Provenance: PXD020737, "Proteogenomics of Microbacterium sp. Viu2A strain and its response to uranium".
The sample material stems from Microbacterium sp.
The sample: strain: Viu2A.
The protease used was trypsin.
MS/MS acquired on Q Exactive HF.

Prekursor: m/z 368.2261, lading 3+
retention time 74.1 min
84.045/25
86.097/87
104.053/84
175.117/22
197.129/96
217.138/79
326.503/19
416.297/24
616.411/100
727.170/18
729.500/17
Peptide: EIMLSLLKR
Probability: 98%
Close rivals: none close
Mods: none | Theoretical neutral mass: 1101.6580 Da | Precursor mass error: -1.4 ppm | Share of listed intensity explained: 63% | Bonds covered: 4 of 8 | Precursor neutral mass: 1101.656 Da | Residues the ladder does not order: E1-M3, S5-L6, L7-K8
Assigned peaks:
84.045/25 imm. E-H2O
86.097/87 imm. L/I
104.053/84 imm. M
175.117/22 y1
197.129/96 n/a
217.138/79 n/a
326.503/19 n/a
416.297/24 y3
616.411/100 y5
727.170/18 n/a
729.500/17 y6